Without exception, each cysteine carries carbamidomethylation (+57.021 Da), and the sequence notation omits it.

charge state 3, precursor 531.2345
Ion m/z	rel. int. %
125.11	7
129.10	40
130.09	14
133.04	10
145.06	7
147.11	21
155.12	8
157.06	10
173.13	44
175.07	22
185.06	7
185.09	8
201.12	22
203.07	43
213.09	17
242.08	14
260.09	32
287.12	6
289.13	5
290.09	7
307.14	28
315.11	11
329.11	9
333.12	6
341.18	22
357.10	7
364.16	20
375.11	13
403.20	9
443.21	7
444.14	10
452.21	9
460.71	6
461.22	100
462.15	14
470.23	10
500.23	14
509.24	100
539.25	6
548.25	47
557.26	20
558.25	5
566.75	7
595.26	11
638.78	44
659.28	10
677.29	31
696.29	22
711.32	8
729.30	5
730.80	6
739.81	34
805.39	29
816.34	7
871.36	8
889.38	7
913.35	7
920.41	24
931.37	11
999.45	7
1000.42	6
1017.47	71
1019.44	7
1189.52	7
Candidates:
  LSDSGDPDKESPGCK, probability 99%
Mods: only the fixed ones; Chemical formula: C63H102N18O28S; Calculated monoisotopic mass: 1590.6832 Da; Share of listed intensity explained: 86%; Residues whose order the peaks leave open: none
Fragment annotation:
y1 +K: 147.11
y2 +C: 307.14
y3 +G: 364.16
y4 +P: 461.22
y5 +S: 548.25
y6 +E: 677.29
y7 +K: 805.39
y7++: 403.20
y8 +D: 920.41
y8++: 460.71
y9 +P: 1017.47
y9++: 509.24
y10++ +D: 566.75
y11 +G: 1189.52
y11++: 595.26
y12++ +S: 638.78
y13++ +D: 696.29
y14++ +S: 739.81
b2 +LS: 201.12
y1-H2O: 129.10
y1-NH3: 130.09
y2-H2O: 289.13
y4-H2O: 443.21
y6-H2O: 659.28
y9-H2O: 999.45
y9-H2O++: 500.23
y14-H2O++: 730.80
a2: 173.13
int. SG: 145.06
int. SD-CO: 175.07
int. SD-H2O: 185.06
int. SP: 185.09
int. SD: 203.07
int. DP: 213.09
int. DSG-H2O: 242.08
int. DSG: 260.09
int. PGC: 315.11
int. PDK: 341.18
int. DSGD: 375.11
int. PDKE: 470.23
int. PDKES: 557.26
imm. C(cam): 133.04

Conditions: Conditions of this sample: run type: standard. Fragmentation mode: HCD. Material: synthetic peptides.